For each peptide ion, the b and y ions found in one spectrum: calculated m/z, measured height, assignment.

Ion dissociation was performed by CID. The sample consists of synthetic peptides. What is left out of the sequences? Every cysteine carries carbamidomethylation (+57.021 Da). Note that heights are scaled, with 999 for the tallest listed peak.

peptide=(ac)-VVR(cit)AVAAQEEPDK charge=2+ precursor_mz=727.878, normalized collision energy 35
241.155: 20 b2; 262.140: 40 y2; 355.713: 20 b7^2+; 359.193: 559 y3; 373.172: 20 y6^2+
398.240: 60 b3; 444.209: 20 y8^2+; 469.277: 260 b4; 484.264: 40 b9^2+; 488.235: 270 y4
529.262: 70 y10^2+; 568.345: 290 b5; 597.312: 70 b11^2+; 607.804: 170 y11^2+; 617.278: 240 y5
639.382: 400 b6; 654.825: 50 b12^2+; 657.338: 370 y12^2+; 710.420: 999 b7; 745.336: 290 y6
816.373: 440 y7; 838.478: 180 b8; 887.411: 420 y8; 967.521: 350 b9; 986.479: 180 y9
1057.516: 160 y10; 1096.563: 440 b10; 1193.616: 20 b11; 1214.601: 10 y11; 1308.643: 70 b12
1313.670: 20 y12

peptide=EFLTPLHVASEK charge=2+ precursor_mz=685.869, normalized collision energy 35
276.155: 20 y2; 277.118: 120 b2; 363.187: 40 y3; 390.202: 80 b3; 392.222: 10 y7^2+
434.225: 70 y4; 440.748: 220 y8^2+; 469.261: 10 b8^2+; 491.250: 240 b4; 504.779: 10 b9^2+
533.293: 70 y5; 548.295: 180 b10^2+; 588.303: 10 b5; 612.817: 30 b11^2+; 621.348: 100 y11^2+
670.352: 130 y6; 701.387: 20 b6; 783.436: 40 y7; 838.446: 20 b7; 880.489: 999 y8
937.514: 40 b8; 981.536: 310 y9; 1008.551: 30 b9; 1094.620: 90 y10; 1095.583: 60 b10
1224.626: 40 b11

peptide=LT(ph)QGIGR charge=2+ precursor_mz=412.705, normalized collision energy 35
175.119: 60 y1; 201.627: 10 y4^2+; 232.140: 569 y2; 265.656: 190 y5^2+; 295.105: 420 b2
345.224: 130 y3; 402.246: 989 y4; 423.164: 30 b3; 480.185: 60 b4; 530.305: 999 y5
593.269: 60 b5; 650.291: 20 b6; 711.319: 190 y6

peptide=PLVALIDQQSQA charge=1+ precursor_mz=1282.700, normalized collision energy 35
381.250: 50 b4; 433.204: 50 y4; 494.334: 250 b5; 561.263: 50 y5; 607.418: 370 b6
676.290: 140 y6; 722.445: 519 b7; 789.374: 40 y7; 850.503: 360 b8; 902.458: 120 y8
973.495: 100 y9; 978.562: 999 b9; 1065.594: 480 b10; 1072.563: 60 y10; 1193.652: 929 b11

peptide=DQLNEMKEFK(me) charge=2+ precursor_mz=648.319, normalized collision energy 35
244.093: 260 b2; 308.197: 939 y2; 357.177: 70 b3; 413.212: 20 y6^2+; 437.239: 120 y3
470.234: 70 y7^2+; 471.220: 30 b4; 526.776: 390 y8^2+; 565.334: 130 y4; 590.805: 899 y9^2+
600.262: 120 b5; 696.375: 260 y5; 731.303: 50 b6; 825.417: 230 y6; 859.398: 40 b7
939.460: 679 y7; 988.440: 999 b8; 1052.544: 380 y8; 1135.509: 90 b9

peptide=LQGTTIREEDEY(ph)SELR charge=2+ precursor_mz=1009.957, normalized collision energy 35
288.203: 40 y2; 417.246: 20 y3; 450.251: 10 b8^2+; 501.267: 10 b5; 504.278: 30 y4
560.713: 10 y8^2+; 614.351: 20 b6; 703.285: 40 y10^2+; 747.307: 130 y5; 758.322: 10 b12^2+
759.827: 30 y11^2+; 770.452: 130 b7; 810.351: 60 y12^2+; 860.875: 50 y13^2+; 866.359: 40 b14^2+
876.350: 619 y6; 889.386: 300 y14^2+; 899.495: 110 b8; 991.377: 879 y7; 1028.537: 160 b9
1120.419: 30 y8; 1143.564: 999 b10; 1249.462: 20 y9; 1272.607: 120 b11; 1405.563: 40 y10
1515.636: 20 b12; 1518.647: 20 y11; 1602.668: 20 b13; 1731.711: 140 b14; 1844.795: 80 b15

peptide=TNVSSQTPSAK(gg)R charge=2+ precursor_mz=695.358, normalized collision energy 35
216.098: 100 b2; 315.166: 90 b3; 402.198: 50 b4; 417.257: 70 y2; 488.294: 50 y3
489.230: 30 b5; 494.762: 10 y8^2+; 538.278: 70 y9^2+; 575.326: 40 y4; 587.812: 270 y10^2+
617.289: 90 b6; 644.834: 30 y11^2+; 672.379: 999 y5; 718.337: 190 b7; 773.426: 440 y6
815.389: 50 b8; 901.485: 180 y7; 902.421: 50 b9; 973.458: 20 b10; 988.517: 220 y8
1075.549: 320 y9; 1174.617: 30 y10; 1215.596: 80 b11

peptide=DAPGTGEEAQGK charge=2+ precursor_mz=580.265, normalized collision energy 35
442.193: 20 b5; 487.233: 999 y10^2+; 522.751: 10 y11^2+; 718.337: 40 y7; 876.406: 10 y9
956.396: 20 b10; 973.458: 30 y10

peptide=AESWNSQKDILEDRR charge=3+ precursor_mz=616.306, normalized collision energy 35
201.087: 30 b2; 223.627: 10 y3^2+; 288.119: 20 b3; 331.220: 60 y2; 401.233: 190 y6^2+
446.247: 20 y3; 458.746: 40 y7^2+; 522.793: 20 y8^2+; 575.290: 10 y4; 586.823: 140 y9^2+
630.339: 70 y10^2+; 687.360: 380 y11^2+; 688.374: 60 y5; 758.849: 10 b13^2+; 780.400: 260 y12^2+
801.458: 30 y6; 823.916: 999 y13^2+; 836.900: 30 b14^2+; 888.437: 20 y14^2+; 1046.454: 60 b9
1516.691: 50 b13

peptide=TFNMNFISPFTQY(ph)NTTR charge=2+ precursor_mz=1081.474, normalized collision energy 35
363.166: 10 b3; 491.257: 30 y4; 494.207: 10 b4; 608.250: 20 b5; 704.319: 20 y11^2+
734.287: 60 y5; 755.318: 70 b6; 834.875: 140 y13^2+; 862.345: 30 y6; 868.402: 160 b7
900.395: 30 y14^2+; 955.434: 80 b8; 957.416: 70 y15^2+; 963.393: 110 y7; 1110.462: 70 y8
1199.555: 30 b10; 1207.514: 629 y9; 1294.546: 999 y10; 1300.603: 20 b11; 1407.630: 210 y11
1428.662: 20 b12; 1554.699: 80 y12; 1668.742: 50 y13; 1671.691: 20 b13

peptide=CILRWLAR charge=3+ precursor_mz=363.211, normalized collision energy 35
175.119: 40 y1; 246.156: 509 y2; 272.157: 50 b4^2+; 273.163: 10 y4^2+; 274.122: 90 b2
351.214: 160 y5^2+; 359.240: 10 y3; 387.206: 30 b3; 407.756: 999 y6^2+; 421.739: 20 b6^2+
464.298: 110 y7^2+; 543.307: 20 b4; 545.319: 40 y4

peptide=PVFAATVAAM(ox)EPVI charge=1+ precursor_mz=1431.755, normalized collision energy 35
415.234: 20 b4; 486.271: 140 b5; 587.319: 100 b6; 604.301: 40 y5; 675.338: 20 y6
686.387: 140 b7; 746.375: 150 y7; 757.424: 230 b8; 828.461: 260 b9; 845.444: 130 y8
946.491: 90 y9; 975.497: 310 b10; 1017.529: 20 y10; 1088.566: 80 y11; 1104.539: 999 b11
1201.592: 10 b12; 1235.634: 10 y12; 1300.661: 150 b13; 1334.702: 40 y13

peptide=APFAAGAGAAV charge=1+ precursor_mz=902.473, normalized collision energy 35
316.166: 40 b3; 387.203: 40 b4; 445.241: 30 y6; 458.240: 80 b5; 515.261: 110 b6
516.278: 50 y7; 586.298: 190 b7; 587.315: 50 y8; 643.320: 230 b8; 714.357: 789 b9
734.383: 30 y9; 785.394: 999 b10; 831.436: 10 y10